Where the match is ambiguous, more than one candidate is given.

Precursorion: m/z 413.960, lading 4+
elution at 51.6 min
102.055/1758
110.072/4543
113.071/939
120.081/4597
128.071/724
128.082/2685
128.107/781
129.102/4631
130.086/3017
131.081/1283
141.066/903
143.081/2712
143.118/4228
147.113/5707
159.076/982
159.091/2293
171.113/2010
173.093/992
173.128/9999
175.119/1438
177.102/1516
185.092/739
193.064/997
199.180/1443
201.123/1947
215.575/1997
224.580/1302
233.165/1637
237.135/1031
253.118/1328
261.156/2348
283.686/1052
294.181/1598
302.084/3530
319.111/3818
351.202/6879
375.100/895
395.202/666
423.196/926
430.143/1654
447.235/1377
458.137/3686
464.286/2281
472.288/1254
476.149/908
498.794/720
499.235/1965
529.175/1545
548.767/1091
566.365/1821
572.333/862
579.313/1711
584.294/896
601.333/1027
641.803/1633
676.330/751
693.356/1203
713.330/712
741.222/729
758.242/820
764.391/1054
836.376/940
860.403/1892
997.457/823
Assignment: VASIADVHFEHWNK
Certainty: very high, 99%
PTMs: none; Formula: C76H109N21O21; Share of listed intensity explained: 38%; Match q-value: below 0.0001; Precursor neutral mass: 1651.811 Da
Marked peaks: E immonium at 102.055; H immonium at 110.072; F immonium at 120.081; y1-H2O at 129.102; y1-NH3 at 130.086; y2²⁺ at 131.081; a2 at 143.118; y1 at 147.113; W immonium at 159.091; b2 at 171.113; y2 at 261.156; internal-ADVH at 423.196; y3 at 447.235; y7²⁺ at 499.235; y8²⁺ at 548.767; y4 at 584.294; y10²⁺ at 641.803; y5 at 713.330; y6 at 860.403; y7 at 997.457

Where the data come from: The sample was taken from Drosophila melanogaster. Proteolysis was carried out with trypsin. Acquired on Q Exactive with HCD.